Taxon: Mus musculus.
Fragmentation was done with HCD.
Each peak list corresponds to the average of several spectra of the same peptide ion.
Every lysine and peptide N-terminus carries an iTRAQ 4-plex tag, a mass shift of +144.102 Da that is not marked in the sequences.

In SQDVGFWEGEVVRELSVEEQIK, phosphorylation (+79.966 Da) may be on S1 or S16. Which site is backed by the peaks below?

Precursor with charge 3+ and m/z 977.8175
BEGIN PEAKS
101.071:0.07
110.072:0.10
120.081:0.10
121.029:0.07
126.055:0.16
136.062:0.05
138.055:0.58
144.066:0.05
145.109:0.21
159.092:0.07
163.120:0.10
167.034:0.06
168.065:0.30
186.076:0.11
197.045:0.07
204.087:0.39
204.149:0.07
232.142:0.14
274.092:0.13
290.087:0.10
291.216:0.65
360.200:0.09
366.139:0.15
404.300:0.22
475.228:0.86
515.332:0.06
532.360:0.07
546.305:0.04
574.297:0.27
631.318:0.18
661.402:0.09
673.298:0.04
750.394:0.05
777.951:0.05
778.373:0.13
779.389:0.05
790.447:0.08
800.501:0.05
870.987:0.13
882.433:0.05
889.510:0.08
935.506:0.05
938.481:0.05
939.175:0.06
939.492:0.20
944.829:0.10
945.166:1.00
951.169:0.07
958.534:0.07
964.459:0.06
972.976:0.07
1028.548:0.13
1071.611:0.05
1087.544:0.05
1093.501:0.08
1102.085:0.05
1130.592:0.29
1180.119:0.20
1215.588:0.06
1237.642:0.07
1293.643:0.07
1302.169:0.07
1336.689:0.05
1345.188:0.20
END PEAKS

So it is S16: SQDVGFWEGEVVRELS(ph)VEEQIK. What is seen for b3+ at 475.228, b4+ at 574.297 and b5+ at 631.318 fits S16 and does not fit S1.

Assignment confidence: 99%
Peak identities:
291.216	y1+
404.300	y2+
532.360	y3+
661.402	y4+
790.447	y5+
889.510	y6+
232.142	b1+
360.200	b2+
475.228	b3+
574.297	b4+
631.318	b5+
964.459	b7+
1093.501	b8+
938.481	b15++
515.332	y3-NH3+
958.534	y7-H3PO4+
1071.611	y8-H3PO4+
777.951	y12-H3PO4++
870.987	y14-H3PO4++
935.506	y15-H3PO4++
1028.548	y16-H3PO4++
1102.085	y17-H3PO4++
1130.592	y18-H3PO4++
1180.119	y19-H3PO4++
1237.642	y20-H3PO4++
972.976	b16-H3PO4++
1215.588	b20-H3PO4++
204.149	a1+
546.305	a4+
945.166	prec-H3PO4+++
101.071	imm Q
120.081	imm F
159.092	imm W
145.109	tag ion